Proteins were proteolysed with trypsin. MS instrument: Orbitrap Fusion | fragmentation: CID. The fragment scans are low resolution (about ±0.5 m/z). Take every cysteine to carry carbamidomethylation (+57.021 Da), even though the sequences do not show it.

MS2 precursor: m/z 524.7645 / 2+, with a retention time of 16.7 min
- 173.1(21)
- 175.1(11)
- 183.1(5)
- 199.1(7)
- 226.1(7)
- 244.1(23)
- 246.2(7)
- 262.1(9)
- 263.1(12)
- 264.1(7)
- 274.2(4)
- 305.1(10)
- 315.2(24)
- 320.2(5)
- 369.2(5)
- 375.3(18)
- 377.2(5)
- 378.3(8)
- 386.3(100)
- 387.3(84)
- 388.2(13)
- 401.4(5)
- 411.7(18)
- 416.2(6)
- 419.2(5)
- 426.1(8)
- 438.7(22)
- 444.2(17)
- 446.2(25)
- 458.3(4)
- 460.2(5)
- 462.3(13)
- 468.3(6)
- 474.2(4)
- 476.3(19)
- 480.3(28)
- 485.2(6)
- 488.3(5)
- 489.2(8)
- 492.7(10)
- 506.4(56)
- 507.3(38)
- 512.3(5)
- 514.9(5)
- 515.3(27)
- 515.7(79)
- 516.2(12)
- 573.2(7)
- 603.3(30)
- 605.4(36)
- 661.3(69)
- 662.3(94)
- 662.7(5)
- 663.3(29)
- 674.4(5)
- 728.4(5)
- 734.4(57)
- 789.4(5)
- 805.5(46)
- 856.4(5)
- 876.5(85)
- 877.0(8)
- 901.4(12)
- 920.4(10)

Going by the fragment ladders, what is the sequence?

At charge 2+, a precursor m/z of 524.7645 gives a neutral mass of 1047.514 Da.

The y-ion series, read from the C-terminus, with a start of 19.018 (water plus a proton):
y1 175.1: +156.1 = R
y2 274.2: +99.1 = V
y3 375.3: +101.1 = T
y4 476.3: +101.0 = T
y5 605.4: +129.1 = E
y6 734.4: +129.0 = E
y7 805.5: +71.1 = A
y8 876.5: +71.0 = A
Delta mass, final y ion to intact peptide (MH+): 172.0 = a gap that fits A + T, or D + G (order open)

b ions: N-terminus first, starting mass one proton (1.007):
b2 173.1: +172.1 = a gap that fits A + T, or D + G (order open)
b3 244.1: +71.0 = A
b4 315.2: +71.1 = A
b5 444.2: +129.0 = E
b6 573.2: +129.0 = E
b7 674.4: +101.2 = T
Delta mass, final b ion to full peptide (MH+ minus water): 356.1 = a gap of unknown composition

These steps get as far as <172.1>AAEETTVR, leaving the gaps open.

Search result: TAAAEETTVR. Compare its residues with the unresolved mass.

The gap of 172.1 is TA, calculated 172.085.
Whole peptide: calculated 1047.520 Da, measured 1047.514.

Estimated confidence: firm
Labelled peaks: {"876.5": "y(8)", "515.7": "precursor-H2O²⁺", "734.4": "y(6)", "805.5": "y(7)", "605.4": "y(5)", "315.2": "b(4)", "244.1": "b(3)", "438.7": "y(8)²⁺", "173.1": "b(2)", "476.3": "y(4)", "375.3": "y(3)", "444.2": "b(5)", "175.1": "y(1)", "573.2": "b(6)", "226.1": "b(3)-H2O", "674.4": "b(7)", "856.4": "b(9)-H2O", "458.3": "y(4)-H2O", "274.2": "y(2)"}